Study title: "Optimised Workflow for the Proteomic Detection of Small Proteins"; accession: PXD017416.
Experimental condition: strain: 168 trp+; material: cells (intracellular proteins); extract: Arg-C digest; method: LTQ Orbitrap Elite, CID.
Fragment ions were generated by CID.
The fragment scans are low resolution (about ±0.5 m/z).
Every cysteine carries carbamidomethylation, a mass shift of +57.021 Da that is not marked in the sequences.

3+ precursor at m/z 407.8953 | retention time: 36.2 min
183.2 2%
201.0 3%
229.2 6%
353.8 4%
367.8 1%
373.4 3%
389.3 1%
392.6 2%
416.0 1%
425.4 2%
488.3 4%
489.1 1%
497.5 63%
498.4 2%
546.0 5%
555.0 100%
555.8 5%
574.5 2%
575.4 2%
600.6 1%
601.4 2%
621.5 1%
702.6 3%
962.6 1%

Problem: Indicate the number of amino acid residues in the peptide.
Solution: 10 residues.

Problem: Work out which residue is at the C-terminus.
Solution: Lysine, i.e. K.

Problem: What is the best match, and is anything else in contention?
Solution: IDYKDVDLLK
Confidence: 99%

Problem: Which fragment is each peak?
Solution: a2 at 201.0 | b2 at 229.2 | y3 at 373.4 | y8++ at 497.5 | y9-H2O++ at 546.0 | y9++ at 555.0 | y6 at 702.6 | b8 at 962.6

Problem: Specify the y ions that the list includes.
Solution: y3, y6, y8 and y9.

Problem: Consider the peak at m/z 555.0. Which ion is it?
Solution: m/z 555.0 is y9++: the last 9 residues (DYKDVDLLK), charge 2+.